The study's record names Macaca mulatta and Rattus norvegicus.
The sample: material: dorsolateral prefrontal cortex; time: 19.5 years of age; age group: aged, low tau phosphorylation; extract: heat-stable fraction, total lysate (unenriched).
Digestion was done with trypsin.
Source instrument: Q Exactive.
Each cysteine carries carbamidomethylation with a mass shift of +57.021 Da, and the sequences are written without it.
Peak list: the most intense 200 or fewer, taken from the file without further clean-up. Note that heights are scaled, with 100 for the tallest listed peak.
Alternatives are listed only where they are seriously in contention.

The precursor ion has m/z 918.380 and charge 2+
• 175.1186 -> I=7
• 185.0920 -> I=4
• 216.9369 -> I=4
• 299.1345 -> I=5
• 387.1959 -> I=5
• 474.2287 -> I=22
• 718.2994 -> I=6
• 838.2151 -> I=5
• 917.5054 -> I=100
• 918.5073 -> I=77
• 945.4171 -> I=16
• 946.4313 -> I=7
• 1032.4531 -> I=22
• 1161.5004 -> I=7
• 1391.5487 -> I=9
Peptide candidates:
- GATSQDDESGGIEDSPDR	0.90
Modifications: none | Theoretical neutral mass: 1834.7453 Da | Explained intensity: 35% | Backbone bonds with an ion: 8 of 17 | Measured neutral mass: 1834.745 Da
Peak labels: 175.1186 = y1; 387.1959 = y3; 474.2287 = y4; 718.2994 = y6; 945.4171 = y9; 1032.4531 = y10; 1161.5004 = y11; 1391.5487 = y13; 299.1345 = b4-H2O; 185.0920 = internal-SP